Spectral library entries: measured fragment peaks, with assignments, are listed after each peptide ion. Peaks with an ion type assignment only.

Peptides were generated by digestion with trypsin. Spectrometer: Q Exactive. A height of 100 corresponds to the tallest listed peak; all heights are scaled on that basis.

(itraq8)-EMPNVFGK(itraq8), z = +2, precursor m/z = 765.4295
-----
1096.605 [14] (y7)
1022.509 [3] (b6)
965.565 [25] (y6)
875.451 [11] (b5)
847.452 [8] (a5)
776.384 [20] (b4)
655.404 [16] (y3)
565.290 [45] (b2)
537.294 [15] (a2)
508.338 [19] (y2)
451.313 [22] (y1)
434.250 [100] (b1)
406.256 [11] (a1)
311.171 [8] (PNV internal)
305.210 [26] (intact tag)
104.053 [3] (imm. M)
-----
Confidence in the match: 99%

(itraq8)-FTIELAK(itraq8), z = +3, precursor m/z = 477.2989
-----
795.451 [72] (b4)
764.475 [15] (y4)
666.411 [46] (b3)
648.400 [20] (b3-H2O)
638.414 [5] (a3)
635.436 [26] (y3)
553.325 [96] (b2)
535.315 [90] (b2-H2O)
525.330 [11] (a2)
522.351 [100] (y2)
451.316 [98] (y1)
424.281 [14] (a1)
305.208 [23] (intact tag)
261.680 [9] (y2(2+))
243.134 [12] (IE internal)
215.139 [28] (TI internal)
197.128 [11] (TI-H2O internal)
187.144 [15] (TI-CO internal)
102.055 [62] (imm. E)
-----
Confidence in the match: 98%

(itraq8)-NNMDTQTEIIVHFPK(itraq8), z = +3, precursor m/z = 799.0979
-----
1564.802 [7] (b11 M+1)
1563.786 [4] (b11)
1464.709 [9] (b10)
1351.634 [13] (b9)
1238.566 [26] (b8)
1091.502 [4] (b7-H2O)
1008.456 [17] (b6)
931.558 [4] (y5)
880.405 [8] (b5)
832.502 [15] (y4)
779.360 [18] (b4)
695.436 [22] (y3)
664.334 [5] (b3)
548.367 [100] (y2)
533.293 [10] (b2)
451.313 [31] (y1)
419.249 [9] (b1)
305.209 [14] (intact tag)
285.133 [14] (HF internal)
257.140 [11] (HF-CO internal)
237.134 [8] (VH internal)
231.097 [9] (TE internal)
213.086 [4] (TE-H2O internal)
110.072 [65] (imm. H)
102.055 [3] (imm. E)
101.071 [4] (imm. Q)
-----
Confidence in the match: 99%

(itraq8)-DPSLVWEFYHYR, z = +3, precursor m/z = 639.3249
-----
1199.561 [9] (y8)
1100.492 [25] (y7)
914.412 [22] (y6)
896.397 [4] (y6-H2O)
816.476 [16] (b5)
785.371 [26] (y5)
717.404 [26] (b4)
699.393 [8] (b4-H2O)
689.410 [10] (a4)
604.321 [31] (b3)
586.311 [28] (b3-H2O)
576.324 [4] (a3)
542.236 [4] (y7-NH3(2+))
517.290 [4] (b2)
475.243 [11] (y3)
458.214 [10] (y3-NH3)
448.195 [5] (FYH internal)
420.236 [100] (b1)
338.182 [12] (y2)
316.127 [6] (WE internal)
305.209 [7] (intact tag)
301.128 [11] (YH internal)
273.134 [5] (YH-CO internal)
185.092 [4] (PS internal)
175.119 [19] (y1)
167.081 [5] (PS-H2O internal)
159.091 [66] (imm. W)
157.097 [4] (PS-CO internal)
136.076 [15] (imm. Y)
110.071 [52] (imm. H)
-----
Confidence in the match: 99%

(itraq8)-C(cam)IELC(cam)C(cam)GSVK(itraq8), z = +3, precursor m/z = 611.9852
-----
980.487 [14] (b5)
854.459 [12] (y5)
820.452 [38] (b4)
792.451 [6] (a4)
707.365 [100] (b3)
694.436 [32] (y4)
679.369 [13] (a3)
637.415 [14] (y3)
578.324 [41] (b2)
550.387 [28] (y2)
465.239 [74] (b1)
451.313 [94] (y1)
321.068 [4] (C(cam)C(cam) internal)
243.134 [12] (IE internal)
218.059 [5] (C(cam)G internal)
133.043 [74] (imm. C(cam))
102.055 [18] (imm. E)
-----
Confidence in the match: 99%

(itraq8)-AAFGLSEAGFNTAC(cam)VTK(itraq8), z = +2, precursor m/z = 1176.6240
-----
1369.682 [7] (b11)
1108.572 [6] (b9)
980.526 [16] (b7)
962.520 [8] (b7-H2O)
851.490 [17] (b6)
833.474 [6] (b6-H2O)
811.453 [7] (y4)
764.453 [21] (b5)
651.368 [23] (b4)
594.348 [25] (b3)
566.354 [20] (a3)
552.360 [23] (y2)
451.313 [35] (y1)
447.282 [59] (b2)
419.284 [18] (a2)
376.244 [100] (b1)
133.043 [6] (imm. C(cam))
-----
Confidence in the match: 99%